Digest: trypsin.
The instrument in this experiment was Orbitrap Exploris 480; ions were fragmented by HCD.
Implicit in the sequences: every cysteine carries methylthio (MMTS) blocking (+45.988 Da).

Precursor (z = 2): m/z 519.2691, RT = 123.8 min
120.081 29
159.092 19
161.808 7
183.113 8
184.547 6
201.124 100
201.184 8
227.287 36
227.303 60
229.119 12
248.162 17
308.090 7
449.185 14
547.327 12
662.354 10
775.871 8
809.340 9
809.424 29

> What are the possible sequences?
DLFDWLTK
Chance of being right: 0.99

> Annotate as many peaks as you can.
a2+ at 201.124; imm F at 120.081; y6+ at 809.424; imm W at 159.092; y2+ at 248.162; int. FDW at 449.185; b2+ at 229.119; y4+ at 547.327; y5+ at 662.354

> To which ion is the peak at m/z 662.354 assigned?
The peak at m/z 662.354 comes from y5+, that is, the last 5 residues (DWLTK), charge 1+.